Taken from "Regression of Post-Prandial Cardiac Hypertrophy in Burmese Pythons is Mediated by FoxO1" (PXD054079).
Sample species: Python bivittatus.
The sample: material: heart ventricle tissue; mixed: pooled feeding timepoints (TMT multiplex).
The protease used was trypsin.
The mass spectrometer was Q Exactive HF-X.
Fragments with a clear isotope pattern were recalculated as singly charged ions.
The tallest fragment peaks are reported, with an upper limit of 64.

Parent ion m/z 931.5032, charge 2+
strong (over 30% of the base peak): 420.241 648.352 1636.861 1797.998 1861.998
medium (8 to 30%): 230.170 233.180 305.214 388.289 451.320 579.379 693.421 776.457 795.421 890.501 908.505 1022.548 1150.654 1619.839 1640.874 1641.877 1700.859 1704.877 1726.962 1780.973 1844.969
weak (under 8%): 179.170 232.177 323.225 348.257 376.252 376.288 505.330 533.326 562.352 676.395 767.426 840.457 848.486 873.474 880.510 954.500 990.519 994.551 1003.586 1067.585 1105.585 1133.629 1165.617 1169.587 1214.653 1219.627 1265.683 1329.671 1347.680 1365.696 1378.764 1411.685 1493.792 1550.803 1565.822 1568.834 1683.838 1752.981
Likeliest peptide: [+304.2071]-DIDFLNM[+15.9949]NQK[+304.2071]
Match confidence: 99%
PTMs: a TMTpro tag on the N-terminus, oxidation on M7 and a TMTpro tag on K10 | Chemical formula: C69[13C]14H134N16[15N]4O25S | Calculated monoisotopic mass: 1860.9901 Da | Bond coverage: 9 of 9 | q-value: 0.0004 | Taxon: Python bivittatus | Residues the ladder does not order: none
Matched peaks:
y1+	451.320
y2+	579.379
y3+	693.421
y4+	840.457
y5+	954.500
y6+	1067.585
y7+	1214.653
y8+	1329.671
b1+	420.241
b2+	533.326
b3+	648.352
b4+	795.421
b5+	908.505
b6+	1022.548
b7+	1169.587
b9+	1411.685
y2-NH3+	562.352
y3-NH3+	676.395
y4-CH4SO+	776.457
y6-CH4SO+	1003.586
y7-CH4SO+	1150.654
y8-CH4SO+	1265.683
y9-CH4SO+	1378.764
b5-H2O+	890.501
b7-CH4SO+	1105.585
b8-CH4SO+	1219.627
b9-CH4SO+	1347.680
a2+	505.330
a4+	767.426
a5+	880.510
a6+	994.551
prec+	1861.998
tag ion	305.214